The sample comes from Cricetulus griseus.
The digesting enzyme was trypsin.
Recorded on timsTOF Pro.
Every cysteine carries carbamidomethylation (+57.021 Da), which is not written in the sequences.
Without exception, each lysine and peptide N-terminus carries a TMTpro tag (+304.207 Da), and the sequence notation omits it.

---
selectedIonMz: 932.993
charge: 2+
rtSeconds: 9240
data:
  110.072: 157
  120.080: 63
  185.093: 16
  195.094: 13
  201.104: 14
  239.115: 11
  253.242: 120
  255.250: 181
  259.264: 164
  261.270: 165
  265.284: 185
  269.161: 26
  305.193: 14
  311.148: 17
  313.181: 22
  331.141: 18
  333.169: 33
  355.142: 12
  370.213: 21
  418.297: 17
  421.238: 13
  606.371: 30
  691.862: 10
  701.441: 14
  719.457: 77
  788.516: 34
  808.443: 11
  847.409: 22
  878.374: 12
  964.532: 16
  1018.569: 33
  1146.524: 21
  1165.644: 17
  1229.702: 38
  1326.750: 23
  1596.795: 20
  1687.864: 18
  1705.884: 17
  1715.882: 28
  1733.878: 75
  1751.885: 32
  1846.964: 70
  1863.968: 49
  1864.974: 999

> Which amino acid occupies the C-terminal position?
L/I, leucine or isoleucine.

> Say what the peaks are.
110.07: immonium H, 120.08: immonium F, 269.16: y2, 331.14: int CGL, 370.21: y3, 418.30: b1, 606.37: b3, 701.44: b4-H2O, 719.46: b4, 847.41: y7, 1018.57: b7, 1146.52: y10, 1165.64: b8, 1596.80: b12, 1705.88: a13, 1715.88: b13-H2O, 1733.88: b13, 1864.97: prec

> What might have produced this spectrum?
1. LSTLPSDFCGLTHL 0.99

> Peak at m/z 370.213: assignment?
m/z 370.213 is identified as y3, representing the last 3 residues (THL), charge 1+.